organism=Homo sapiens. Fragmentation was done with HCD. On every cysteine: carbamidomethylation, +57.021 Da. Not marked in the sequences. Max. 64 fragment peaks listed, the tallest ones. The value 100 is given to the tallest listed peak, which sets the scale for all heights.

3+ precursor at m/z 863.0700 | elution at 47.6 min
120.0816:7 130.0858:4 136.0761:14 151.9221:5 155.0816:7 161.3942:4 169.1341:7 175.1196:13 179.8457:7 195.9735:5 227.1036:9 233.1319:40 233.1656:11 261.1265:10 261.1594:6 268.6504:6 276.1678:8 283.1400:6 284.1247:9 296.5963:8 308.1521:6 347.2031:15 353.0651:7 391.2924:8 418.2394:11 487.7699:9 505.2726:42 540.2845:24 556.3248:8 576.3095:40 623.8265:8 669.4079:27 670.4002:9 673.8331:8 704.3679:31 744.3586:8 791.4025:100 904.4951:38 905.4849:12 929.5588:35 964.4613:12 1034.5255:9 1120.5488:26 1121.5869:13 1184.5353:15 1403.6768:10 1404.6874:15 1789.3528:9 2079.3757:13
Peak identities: imm(Y) at 136.0761 | internal GP at 155.0816 | y(1) at 175.1196 | internal PE at 227.1036 | a(2) at 233.1319 | b(2) at 261.1265 | y(2) at 276.1678 | internal GPE at 284.1247 | y(3) at 347.2031 | y(4) at 418.2394 | y(5) at 505.2726 | b(5)-H2O at 540.2845 | y(6) at 576.3095 | y(13)^2+ at 673.8331 | y(7) at 704.3679 | b(7) at 744.3586 | y(8) at 791.4025 | y(9) at 904.4951 | b(9) at 964.4613 | y(11) at 1120.5488 | b(11) at 1184.5353 | y(14) at 1403.6768 | y(14) isotope at 1404.6874
Best match: M[+15.9949]LPTVGEGYGYGPESELSQASAATR
Reliability: 99%
Not ruled out: n/a
Modified residues: oxidation on M1 | Chemical formula: C110H171N29O41S | Theoretical neutral mass: 2586.1908 Da | Share of listed intensity explained: 67% | From protein: RNA-binding protein 4B (RBM4B, Q9BQ04) | Organism: Homo sapiens | Measured neutral mass: 2586.188 Da | Residues whose order the peaks leave open: M1-L2, P3-E7, G8-Y9, G10-Y11, P13-E14, S15-E16